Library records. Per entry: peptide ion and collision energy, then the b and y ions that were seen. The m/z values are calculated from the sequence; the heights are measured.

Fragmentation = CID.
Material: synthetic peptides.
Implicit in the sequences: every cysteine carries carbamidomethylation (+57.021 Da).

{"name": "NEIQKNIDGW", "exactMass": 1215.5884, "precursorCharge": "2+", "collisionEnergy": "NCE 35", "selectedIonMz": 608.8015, "mz": [205.10, 244.09, 262.12, 307.17, 357.18, 364.19, 366.69, 377.15, 420.73, 430.72, 478.25, 485.24, 487.26, 490.23, 506.76, 551.78, 613.33, 727.37, 732.37, 840.46, 860.43, 955.48, 973.51, 1012.51, 1102.55], "h": [21, 52, 37, 1, 82, 1, 1, 27, 1, 2, 6, 18, 17, 6, 8, 3, 1, 9, 56, 59, 100, 71, 88, 34, 1], "ion": ["y(1)", "b(2)", "y(2)", "b(5)(2+)", "b(3)", "b(6)(2+)", "y(6)(2+)", "y(3)", "b(7)(2+)", "y(7)(2+)", "b(8)(2+)", "b(4)", "y(8)(2+)", "y(4)", "b(9)(2+)", "y(9)(2+)", "b(5)", "b(6)", "y(6)", "b(7)", "y(7)", "b(8)", "y(8)", "b(9)", "y(9)"]}

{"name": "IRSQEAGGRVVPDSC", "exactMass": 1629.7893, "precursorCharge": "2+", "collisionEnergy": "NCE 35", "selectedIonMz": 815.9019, "mz": [266.08, 270.19, 357.22, 381.11, 478.16, 478.26, 485.28, 509.24, 527.79, 577.23, 577.33, 614.33, 625.85, 676.30, 681.31, 683.37, 685.36, 726.88, 742.38, 759.36, 799.41, 832.40, 889.42, 946.44, 955.51, 1017.48, 1054.58, 1146.52, 1153.64, 1250.70, 1274.58, 1361.61], "h": [1, 1, 1, 1, 7, 7, 1, 1, 1, 7, 7, 5, 1, 1, 1, 100, 3, 3, 1, 1, 1, 1, 1, 2, 1, 6, 1, 1, 1, 1, 1, 3], "ion": ["y(2)", "b(2)", "b(3)", "y(3)", "y(4)", "b(9)(2+)", "b(4)", "y(10)(2+)", "b(10)(2+)", "y(5)", "b(11)(2+)", "b(5)", "b(12)(2+)", "y(6)", "y(13)(2+)", "b(13)(2+)", "b(6)", "b(14)(2+)", "b(7)", "y(14)(2+)", "b(8)", "y(7)", "y(8)", "y(9)", "b(9)", "y(10)", "b(10)", "y(11)", "b(11)", "b(12)", "y(12)", "y(13)"]}

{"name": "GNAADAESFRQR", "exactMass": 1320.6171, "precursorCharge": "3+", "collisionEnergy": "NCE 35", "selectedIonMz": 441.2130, "mz": [152.09, 172.07, 175.12, 230.14, 243.11, 303.18, 303.68, 314.15, 347.19, 411.71, 429.17, 447.23, 500.21, 504.75, 510.23, 540.27, 574.26, 575.78, 629.25, 632.81, 693.38, 716.28, 822.42, 863.35, 1019.45], "h": [1, 10, 1, 1, 9, 1, 1, 3, 3, 8, 1, 12, 1, 100, 1, 74, 1, 52, 1, 1, 1, 1, 1, 1, 1], "ion": ["y(2)(2+)", "b(2)", "y(1)", "y(3)(2+)", "b(3)", "y(2)", "y(4)(2+)", "b(4)", "y(5)(2+)", "y(6)(2+)", "b(5)", "y(7)(2+)", "b(6)", "y(8)(2+)", "b(10)(2+)", "y(9)(2+)", "b(11)(2+)", "y(10)(2+)", "b(7)", "y(11)(2+)", "y(5)", "b(8)", "y(6)", "b(9)", "b(10)"]}

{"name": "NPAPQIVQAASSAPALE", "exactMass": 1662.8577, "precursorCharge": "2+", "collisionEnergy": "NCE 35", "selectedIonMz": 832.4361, "mz": [261.14, 283.14, 332.18, 380.19, 429.23, 500.27, 508.25, 587.30, 621.34, 674.34, 720.40, 745.37, 816.41, 848.46, 919.50, 944.47, 990.54, 1043.54, 1077.57, 1156.62, 1164.60, 1235.64, 1284.68, 1332.69, 1381.73, 1403.73, 1452.77, 1516.81], "h": [4, 2, 1, 1, 68, 14, 3, 9, 7, 23, 15, 13, 18, 9, 7, 9, 28, 8, 11, 3, 17, 100, 2, 1, 4, 8, 1, 1], "ion": ["y(2)", "b(3)", "y(3)", "b(4)", "y(4)", "y(5)", "b(5)", "y(6)", "b(6)", "y(7)", "b(7)", "y(8)", "y(9)", "b(8)", "b(9)", "y(10)", "b(10)", "y(11)", "b(11)", "y(12)", "b(12)", "b(13)", "y(13)", "b(14)", "y(14)", "b(15)", "y(15)", "b(16)"]}

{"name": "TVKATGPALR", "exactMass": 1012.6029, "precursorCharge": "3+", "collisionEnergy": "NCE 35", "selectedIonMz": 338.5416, "mz": [144.61, 165.11, 175.12, 180.12, 200.63, 201.12, 228.65, 251.16, 257.16, 279.67, 288.20, 307.68, 328.19, 343.20, 359.24, 363.71, 400.26, 407.25, 420.25, 456.29, 456.78, 501.30, 513.31, 558.32, 614.36, 655.38, 685.40, 726.41], "h": [1, 1, 10, 1, 1, 17, 53, 2, 16, 7, 12, 16, 10, 1, 21, 2, 5, 100, 2, 19, 19, 4, 3, 16, 1, 1, 1, 1], "ion": ["y(2)(2+)", "b(3)(2+)", "y(1)", "y(3)(2+)", "b(4)(2+)", "b(2)", "y(4)(2+)", "b(5)(2+)", "y(5)(2+)", "b(6)(2+)", "y(2)", "y(6)(2+)", "b(7)(2+)", "y(7)(2+)", "y(3)", "b(8)(2+)", "b(4)", "y(8)(2+)", "b(9)(2+)", "y(4)", "y(9)(2+)", "b(5)", "y(5)", "b(6)", "y(6)", "b(7)", "y(7)", "b(8)"]}

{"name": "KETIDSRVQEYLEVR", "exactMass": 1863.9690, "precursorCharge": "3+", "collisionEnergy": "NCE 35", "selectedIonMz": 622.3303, "mz": [175.12, 202.12, 258.14, 274.19, 337.67, 340.19, 359.19, 403.23, 404.71, 415.72, 465.26, 468.74, 472.28, 516.31, 518.28, 529.29, 587.30, 593.81, 596.33, 639.84, 674.34, 675.34, 679.38, 697.36, 731.88, 753.90, 796.40, 804.42, 808.42, 830.44, 845.94, 868.94, 929.51, 936.48, 1035.55, 1057.56, 1186.61, 1349.67, 1591.80], "h": [1, 1, 2, 21, 1, 1, 1, 1, 1, 1, 1, 1, 1, 1, 1, 1, 21, 4, 2, 100, 1, 2, 4, 12, 5, 9, 25, 66, 2, 1, 2, 84, 1, 1, 1, 1, 1, 1, 1], "ion": ["y(1)", "y(3)(2+)", "b(2)", "y(2)", "b(6)(2+)", "y(5)(2+)", "b(3)", "y(3)", "y(6)(2+)", "b(7)(2+)", "b(8)(2+)", "y(7)(2+)", "b(4)", "y(4)", "y(8)(2+)", "b(9)(2+)", "b(5)", "b(10)(2+)", "y(9)(2+)", "y(10)(2+)", "b(6)", "b(11)(2+)", "y(5)", "y(11)(2+)", "b(12)(2+)", "y(12)(2+)", "b(13)(2+)", "y(13)(2+)", "y(6)", "b(7)", "b(14)(2+)", "y(14)(2+)", "b(8)", "y(7)", "y(8)", "b(9)", "b(10)", "b(11)", "b(13)"]}

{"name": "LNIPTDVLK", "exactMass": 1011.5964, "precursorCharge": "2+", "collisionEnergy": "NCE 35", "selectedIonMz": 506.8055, "mz": [147.11, 228.13, 260.20, 336.70, 341.22, 359.27, 393.24, 438.27, 450.26, 474.29, 539.32, 575.34, 654.35, 672.39, 753.41, 785.48, 866.50, 899.52], "h": [1, 50, 1, 1, 29, 2, 4, 1, 1, 1, 1, 3, 2, 100, 1, 26, 1, 2], "ion": ["y(1)", "b(2)", "y(2)", "y(6)(2+)", "b(3)", "y(3)", "y(7)(2+)", "b(4)", "y(8)(2+)", "y(4)", "b(5)", "y(5)", "b(6)", "y(6)", "b(7)", "y(7)", "b(8)", "y(8)"]}

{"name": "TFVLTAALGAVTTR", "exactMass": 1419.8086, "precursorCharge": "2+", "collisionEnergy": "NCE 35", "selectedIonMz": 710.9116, "mz": [249.12, 276.17, 348.19, 359.22, 377.21, 430.25, 461.28, 476.28, 537.32, 547.32, 562.32, 586.85, 604.34, 633.36, 660.39, 704.40, 717.43, 788.46, 817.48, 859.50, 874.50, 945.54, 960.55, 1044.61, 1073.63, 1145.66, 1172.70, 1246.70], "h": [3, 6, 5, 1, 26, 1, 3, 26, 1, 31, 4, 3, 100, 8, 1, 1, 18, 23, 35, 13, 15, 17, 14, 22, 7, 9, 3, 1], "ion": ["b(2)", "y(2)", "b(3)", "y(7)(2+)", "y(3)", "y(9)(2+)", "b(4)", "y(4)", "y(11)(2+)", "y(5)", "b(5)", "y(12)(2+)", "y(6)", "b(6)", "y(13)(2+)", "b(7)", "y(7)", "y(8)", "b(8)", "y(9)", "b(9)", "b(10)", "y(10)", "b(11)", "y(11)", "b(12)", "y(12)", "b(13)"]}

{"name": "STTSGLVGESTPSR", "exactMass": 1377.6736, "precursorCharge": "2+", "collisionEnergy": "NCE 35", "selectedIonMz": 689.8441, "mz": [262.15, 290.13, 359.20, 367.18, 377.17, 434.19, 460.25, 473.25, 545.28, 547.27, 547.28, 595.80, 646.33, 646.34, 676.33, 703.36, 733.35, 832.40, 832.42, 919.44, 945.50, 1002.52, 1020.48, 1089.55, 1117.54, 1190.60, 1204.57], "h": [1, 1, 34, 1, 2, 2, 24, 1, 2, 28, 28, 22, 28, 28, 10, 2, 100, 58, 58, 13, 9, 28, 12, 8, 1, 3, 3], "ion": ["y(2)", "b(3)", "y(3)", "y(7)(2+)", "b(4)", "b(5)", "y(4)", "y(9)(2+)", "y(11)(2+)", "b(6)", "y(5)", "y(12)(2+)", "y(13)(2+)", "b(7)", "y(6)", "b(8)", "y(7)", "b(9)", "y(8)", "b(10)", "y(9)", "y(10)", "b(11)", "y(11)", "b(12)", "y(12)", "b(13)"]}